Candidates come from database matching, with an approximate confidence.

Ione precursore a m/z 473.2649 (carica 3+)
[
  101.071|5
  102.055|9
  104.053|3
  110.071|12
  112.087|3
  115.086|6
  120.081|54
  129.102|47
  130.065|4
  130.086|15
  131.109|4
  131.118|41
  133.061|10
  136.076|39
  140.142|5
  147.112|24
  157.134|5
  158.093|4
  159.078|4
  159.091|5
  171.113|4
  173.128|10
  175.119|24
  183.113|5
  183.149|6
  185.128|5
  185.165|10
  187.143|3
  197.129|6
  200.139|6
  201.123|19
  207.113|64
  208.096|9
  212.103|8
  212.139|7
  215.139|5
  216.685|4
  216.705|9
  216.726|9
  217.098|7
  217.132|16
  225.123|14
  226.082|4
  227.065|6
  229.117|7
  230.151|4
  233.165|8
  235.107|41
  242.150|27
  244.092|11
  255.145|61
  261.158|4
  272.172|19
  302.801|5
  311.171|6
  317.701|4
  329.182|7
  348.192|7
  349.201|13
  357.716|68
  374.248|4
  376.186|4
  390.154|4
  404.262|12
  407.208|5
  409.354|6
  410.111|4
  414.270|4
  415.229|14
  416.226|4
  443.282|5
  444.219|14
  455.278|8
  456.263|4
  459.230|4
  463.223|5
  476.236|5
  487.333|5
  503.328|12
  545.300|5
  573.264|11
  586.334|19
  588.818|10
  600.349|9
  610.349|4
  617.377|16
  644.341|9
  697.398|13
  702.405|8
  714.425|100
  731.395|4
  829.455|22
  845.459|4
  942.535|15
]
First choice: LQSFLDPNVTRK
Assignment confidence: 0.99
Alternatives: nothing close
Mods: none
Chemical formula: C63H104N18O19
Calculated mass: 1416.7725 Da
Cleavages seen: 9 of 11
Protein: Formin-like protein 3 (Fmnl3, Q6ZPF4)
Species: Mus musculus
Measured neutral mass: 1416.773 Da
Annotated peaks:
101.071	Imm-Q
112.087	Imm-R-NH3
120.081	Imm-F
129.102	y1-H2O
130.086	y1-NH3
147.112	y1
225.123	b2-NH3
242.150	b2
311.171	b3-H2O
329.182	b3
348.192	int. SFL
349.201	y6-NH3 2+
357.716	y6 2+
376.186	int. FLD
404.262	y3
415.229	y7 2+
503.328	y4
545.300	y9 2+
588.818	y10 2+
600.349	y5-NH3
617.377	y5
644.341	y11-NH3 2+
697.398	y6-NH3
714.425	y6
829.455	y7
942.535	y8

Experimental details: Species of origin: Mus musculus. Sample conditions: strain: NRAS-mutated mouse melanoma cells; material: cultured melanoma cells; medium: HAM F-12 with 10% fetal bovine serum; extract: anti-ARAF immunoprecipitation, on-bead tryptic digest. The proteins were cleaved with trypsin. The instrument was Q Exactive HF-X, and the fragmentation method was HCD.